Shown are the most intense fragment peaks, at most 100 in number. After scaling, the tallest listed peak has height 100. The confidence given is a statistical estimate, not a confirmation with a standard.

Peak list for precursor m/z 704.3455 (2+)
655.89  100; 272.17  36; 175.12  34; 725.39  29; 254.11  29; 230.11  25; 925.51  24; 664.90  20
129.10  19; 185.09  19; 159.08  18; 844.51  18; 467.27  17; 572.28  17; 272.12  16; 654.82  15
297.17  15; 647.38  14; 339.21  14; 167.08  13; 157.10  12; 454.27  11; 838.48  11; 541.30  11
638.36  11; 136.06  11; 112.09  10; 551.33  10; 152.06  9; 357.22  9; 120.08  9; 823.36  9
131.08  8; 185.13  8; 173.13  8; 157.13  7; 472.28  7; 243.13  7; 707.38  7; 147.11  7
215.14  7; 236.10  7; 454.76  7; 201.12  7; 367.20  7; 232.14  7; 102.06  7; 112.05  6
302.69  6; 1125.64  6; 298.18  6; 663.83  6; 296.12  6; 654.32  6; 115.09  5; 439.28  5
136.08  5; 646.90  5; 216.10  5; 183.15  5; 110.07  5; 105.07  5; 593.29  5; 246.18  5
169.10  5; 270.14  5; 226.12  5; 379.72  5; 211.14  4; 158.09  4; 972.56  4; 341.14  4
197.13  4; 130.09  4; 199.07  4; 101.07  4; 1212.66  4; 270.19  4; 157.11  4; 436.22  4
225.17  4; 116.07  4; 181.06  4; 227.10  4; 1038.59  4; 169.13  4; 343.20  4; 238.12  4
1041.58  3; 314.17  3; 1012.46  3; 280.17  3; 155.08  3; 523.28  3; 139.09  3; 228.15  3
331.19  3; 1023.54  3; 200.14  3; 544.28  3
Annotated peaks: 175.12: y1+ +R | 272.17: y2+ +P | 823.36: y7+ | 185.09: b2+ +PS | 272.12: b3+ +S | 157.11: y1-H2O+ | 158.09: y1-NH3+ | 551.33: y5-H3PO4+ | 638.36: y6-H3PO4+ | 725.39: y7-H3PO4+ | 838.48: y8-H3PO4+ | 925.51: y9-H3PO4+ | 1038.59: y10-H3PO4+ | 1125.64: y11-H3PO4+ | 1212.66: y12-H3PO4+ | 167.08: b2-H2O+ | 254.11: b3-H2O+ | 367.20: b4-H2O+ | 157.10: a2+ | 280.17: int(SPI-H2O) | 298.18: int(SPI) | 112.09: immonium R-NH3
Best match: PSSISISSPIS(+79.97)PR (confidence 85%) or PSSISISS(+79.97)PISPR (confidence 10%)
These differ only in where the modification sits.
Mods: phosphorylation on S11; Chemical formula: C57H99N16O23P; Calculated mass: 1406.6807 Da; Mass error: -3.0 ppm; Share of listed intensity explained: 32%; Precursor neutral mass: 1406.676 Da

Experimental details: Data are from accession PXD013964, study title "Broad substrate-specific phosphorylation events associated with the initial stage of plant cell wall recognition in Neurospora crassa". The sample material stems from Neurospora crassa. Experimental condition: strain: FGSC 2489; genotype: wild type; medium: Vogel's salts, pre-grown on 2% sucrose; treatment: glucomannodextrins; dose: 2 mM; time: 2 minute; extract: IMAC phosphopeptide enrichment. The spectra were recorded on Q Exactive.